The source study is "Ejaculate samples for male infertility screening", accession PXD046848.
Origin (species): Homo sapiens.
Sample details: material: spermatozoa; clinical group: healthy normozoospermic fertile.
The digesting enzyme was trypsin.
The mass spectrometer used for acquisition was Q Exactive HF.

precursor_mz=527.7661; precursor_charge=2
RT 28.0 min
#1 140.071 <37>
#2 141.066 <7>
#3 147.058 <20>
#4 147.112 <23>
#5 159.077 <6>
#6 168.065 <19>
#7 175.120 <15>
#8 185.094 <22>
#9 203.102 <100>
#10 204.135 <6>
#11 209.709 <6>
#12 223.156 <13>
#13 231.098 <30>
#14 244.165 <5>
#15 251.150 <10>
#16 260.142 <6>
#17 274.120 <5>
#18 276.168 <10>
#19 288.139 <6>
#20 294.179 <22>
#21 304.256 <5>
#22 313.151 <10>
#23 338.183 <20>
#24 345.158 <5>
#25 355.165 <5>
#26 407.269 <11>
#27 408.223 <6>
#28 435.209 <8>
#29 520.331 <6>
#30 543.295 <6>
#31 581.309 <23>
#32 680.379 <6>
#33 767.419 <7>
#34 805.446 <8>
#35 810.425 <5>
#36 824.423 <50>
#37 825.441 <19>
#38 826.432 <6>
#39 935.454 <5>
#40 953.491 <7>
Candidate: TEGSVC(+71.04)LFK (confidence 0.90)
Chemical formula: C46H75N11O15S; Bond coverage: 8 of 8; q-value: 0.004; Source protein: A-kinase anchor protein 4 (AKAP4, Q5JQC9); Protein positions: 93-101; Species: Homo sapiens; Neutral mass: 1053.518 Da; Residues whose order the peaks leave open: none
Fragment assignments:
203.102,a2
824.423,y7
231.098,b2
147.112,y1
581.309,y4
294.179,y2
407.269,y3
276.168,y2-H2O
435.209,int C(+71.04)LF
767.419,y6
953.491,y8
260.142,int C(+71.04)L-CO
680.379,y5
288.139,int C(+71.04)L
935.454,y8-H2O
274.120,int VC(+71.04)